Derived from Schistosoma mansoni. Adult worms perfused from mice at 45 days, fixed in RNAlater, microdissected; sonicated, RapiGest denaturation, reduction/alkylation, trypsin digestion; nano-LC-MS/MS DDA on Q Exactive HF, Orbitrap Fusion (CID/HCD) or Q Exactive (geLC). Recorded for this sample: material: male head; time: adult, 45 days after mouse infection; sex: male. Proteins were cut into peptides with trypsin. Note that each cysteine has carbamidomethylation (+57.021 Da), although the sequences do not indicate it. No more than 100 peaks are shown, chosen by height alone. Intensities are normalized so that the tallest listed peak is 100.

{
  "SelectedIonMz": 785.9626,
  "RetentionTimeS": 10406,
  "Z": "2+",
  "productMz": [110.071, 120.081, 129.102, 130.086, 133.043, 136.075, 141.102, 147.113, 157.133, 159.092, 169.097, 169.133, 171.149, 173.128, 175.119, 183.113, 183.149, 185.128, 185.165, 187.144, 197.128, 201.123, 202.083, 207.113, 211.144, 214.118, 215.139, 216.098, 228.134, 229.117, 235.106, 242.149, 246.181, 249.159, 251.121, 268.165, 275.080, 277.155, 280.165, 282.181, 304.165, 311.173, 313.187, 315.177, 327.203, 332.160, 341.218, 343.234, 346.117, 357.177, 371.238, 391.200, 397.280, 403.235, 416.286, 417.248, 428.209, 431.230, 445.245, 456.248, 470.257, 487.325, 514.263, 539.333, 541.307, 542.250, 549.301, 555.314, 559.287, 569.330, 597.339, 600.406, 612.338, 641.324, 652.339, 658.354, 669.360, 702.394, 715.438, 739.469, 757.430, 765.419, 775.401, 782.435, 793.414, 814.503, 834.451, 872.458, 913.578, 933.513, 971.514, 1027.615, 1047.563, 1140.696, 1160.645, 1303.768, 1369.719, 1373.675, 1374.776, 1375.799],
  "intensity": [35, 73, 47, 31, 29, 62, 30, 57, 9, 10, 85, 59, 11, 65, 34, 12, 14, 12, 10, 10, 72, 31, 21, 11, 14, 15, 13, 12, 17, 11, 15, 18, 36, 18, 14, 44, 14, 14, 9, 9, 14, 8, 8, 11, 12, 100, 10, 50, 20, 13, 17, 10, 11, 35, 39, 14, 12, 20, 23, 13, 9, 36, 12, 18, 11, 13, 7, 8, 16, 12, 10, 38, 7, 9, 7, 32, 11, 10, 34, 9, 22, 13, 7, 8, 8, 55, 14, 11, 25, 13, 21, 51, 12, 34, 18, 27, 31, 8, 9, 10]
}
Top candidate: VPAYLNVVDIAGLVK (confidence 99%)
PTMs: none | Monoisotopic mass: 1569.9130 Da | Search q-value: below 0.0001 | Source protein: Obg-like ATPase 1 (G4VSL7) | Residues: 83-97 | Organism: Schistosoma mansoni | Observed mass: 1569.911 Da
Annotation: 147.113 y1+, 246.181 y2+, 416.286 y4+, 487.325 y5+, 600.406 y6+, 715.438 y7+, 814.503 y8+, 913.578 y9+, 1027.615 y10+, 1140.696 y11+, 1303.768 y12+, 197.128 b2+, 268.165 b3+, 431.230 b4+, 658.354 b6+, 757.430 b7+, 971.514 b9+, 129.102 y1-H2O+, 130.086 y1-NH3+, 641.324 b6-NH3+, 169.133 a2+, 403.235 a4+, 242.149 internal-IAG, 313.187 internal-NVV, 327.203 internal-LNV, 332.160 internal-PAY, 341.218 internal-AGLV, 357.177 internal-DIAG, 391.200 internal-YLN, 445.245 internal-PAYL, 559.287 internal-PAYLN, 136.075 imm. Y